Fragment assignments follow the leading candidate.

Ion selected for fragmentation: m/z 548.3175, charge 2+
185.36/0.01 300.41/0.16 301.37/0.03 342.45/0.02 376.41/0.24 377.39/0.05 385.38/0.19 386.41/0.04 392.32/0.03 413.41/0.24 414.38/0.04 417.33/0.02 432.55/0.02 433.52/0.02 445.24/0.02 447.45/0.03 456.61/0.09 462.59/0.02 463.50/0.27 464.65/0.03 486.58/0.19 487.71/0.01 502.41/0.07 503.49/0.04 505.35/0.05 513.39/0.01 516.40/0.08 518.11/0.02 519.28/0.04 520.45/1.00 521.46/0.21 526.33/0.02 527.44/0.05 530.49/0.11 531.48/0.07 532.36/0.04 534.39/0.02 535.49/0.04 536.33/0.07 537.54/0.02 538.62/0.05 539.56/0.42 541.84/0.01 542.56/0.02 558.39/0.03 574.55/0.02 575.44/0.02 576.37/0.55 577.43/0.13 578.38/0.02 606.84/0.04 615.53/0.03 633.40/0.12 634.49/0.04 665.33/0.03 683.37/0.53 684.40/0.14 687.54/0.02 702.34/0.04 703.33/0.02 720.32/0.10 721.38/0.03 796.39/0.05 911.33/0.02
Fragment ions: y1 376.41, y2 463.50, y3 520.45, y4 683.37, y6^2 456.61, b3 300.41, b4 413.41, b5 576.37, b6 633.40, b7 720.32, y3-H2O 502.41, b5-H2O 558.39, b6-H2O 615.53, b7-H2O 702.34, a4 385.38, parent-H2O^2 539.56, y1 13C 377.39, b4 13C 414.38, y2 13C 464.65, y3 13C 521.46, b5 13C 577.43, b6 13C 634.49, y4 13C 684.40, b7-H2O 13C 703.33, b7 13C 721.38
Candidates:
1. LADLYGSK(tmt): almost certain, 99%
Molecular formula: C47[13C]4H83N10[15N]O15
Error: +2.7 ppm
Protein's organism: Mus musculus
Order taken from the database: L1-A2

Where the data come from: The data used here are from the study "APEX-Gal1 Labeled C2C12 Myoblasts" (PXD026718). Source organism: Mus musculus. Lysate methanol-precipitated, dissolved in urea, reduced with TCEP, alkylated with iodoacetamide, biotinylated proteins enriched on streptavidin beads, trypsin digested, TMT labeled and pooled; EASY PepMap RSLC C18 nanoLC on Orbitrap Fusion Tribrid. Recorded for this sample: strain: C2C12; material: myoblast cells; treatment: APEX-galectin-1 proximity labeling; extract: streptavidin enrichment of biotinylated proteins. The digest was prepared with trypsin. Fragmentation: CID; instrument: Orbitrap Fusion. MS2 resolution: low (0.5 m/z tolerance).